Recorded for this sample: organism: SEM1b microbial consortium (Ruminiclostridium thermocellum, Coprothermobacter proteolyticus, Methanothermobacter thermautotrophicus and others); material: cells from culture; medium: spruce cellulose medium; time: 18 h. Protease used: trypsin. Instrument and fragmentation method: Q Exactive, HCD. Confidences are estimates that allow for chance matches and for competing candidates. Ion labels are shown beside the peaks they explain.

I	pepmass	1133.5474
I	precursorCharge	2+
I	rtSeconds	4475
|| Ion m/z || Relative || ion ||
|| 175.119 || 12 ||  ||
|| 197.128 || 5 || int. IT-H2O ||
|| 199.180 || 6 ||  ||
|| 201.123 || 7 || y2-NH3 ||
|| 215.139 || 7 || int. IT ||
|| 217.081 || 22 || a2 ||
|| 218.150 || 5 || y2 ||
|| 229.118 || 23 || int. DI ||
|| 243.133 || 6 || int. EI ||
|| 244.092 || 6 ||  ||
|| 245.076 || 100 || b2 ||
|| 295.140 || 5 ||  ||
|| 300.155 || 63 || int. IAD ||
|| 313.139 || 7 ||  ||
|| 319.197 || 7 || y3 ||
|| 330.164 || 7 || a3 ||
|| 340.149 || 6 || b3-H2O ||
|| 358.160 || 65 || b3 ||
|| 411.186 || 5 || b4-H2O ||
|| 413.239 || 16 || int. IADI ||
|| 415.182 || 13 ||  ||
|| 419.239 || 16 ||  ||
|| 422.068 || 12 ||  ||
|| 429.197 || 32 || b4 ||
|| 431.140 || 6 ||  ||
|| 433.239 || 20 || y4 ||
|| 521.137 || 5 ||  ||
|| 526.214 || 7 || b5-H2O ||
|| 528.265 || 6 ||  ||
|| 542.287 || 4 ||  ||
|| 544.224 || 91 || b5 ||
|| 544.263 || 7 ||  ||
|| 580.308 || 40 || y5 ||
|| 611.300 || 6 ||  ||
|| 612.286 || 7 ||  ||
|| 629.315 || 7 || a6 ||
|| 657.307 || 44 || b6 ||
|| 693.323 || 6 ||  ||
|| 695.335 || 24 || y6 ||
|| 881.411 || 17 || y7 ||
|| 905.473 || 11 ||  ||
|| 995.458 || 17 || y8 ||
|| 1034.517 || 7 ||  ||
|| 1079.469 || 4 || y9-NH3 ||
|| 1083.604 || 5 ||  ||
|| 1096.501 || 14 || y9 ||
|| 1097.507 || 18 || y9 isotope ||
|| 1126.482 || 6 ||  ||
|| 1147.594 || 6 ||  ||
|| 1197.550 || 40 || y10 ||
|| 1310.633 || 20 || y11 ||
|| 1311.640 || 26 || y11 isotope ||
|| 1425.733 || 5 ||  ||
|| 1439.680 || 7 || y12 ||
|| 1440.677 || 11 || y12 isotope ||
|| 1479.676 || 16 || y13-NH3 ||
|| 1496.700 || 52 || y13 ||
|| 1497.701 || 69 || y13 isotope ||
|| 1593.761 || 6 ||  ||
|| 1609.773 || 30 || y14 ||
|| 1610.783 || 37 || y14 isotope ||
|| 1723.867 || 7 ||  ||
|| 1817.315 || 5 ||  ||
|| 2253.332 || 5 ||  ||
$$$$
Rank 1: DEIADIIGQ[Deamidated]ITTNWDFNTAK
Match confidence: almost certain
Mods: deamidation on Q9; Chemical formula: C100H152N24O36; Precursor mass error: +0.1 ppm; Intensity explained: 84%; Bond coverage: 17 of 19; From protein: Periplasmic sugar-binding protein (rbsB, B5Y8T2); Species: Coprothermobacter proteolyticus; Residues whose order the peaks leave open: D1-E2, A19-K20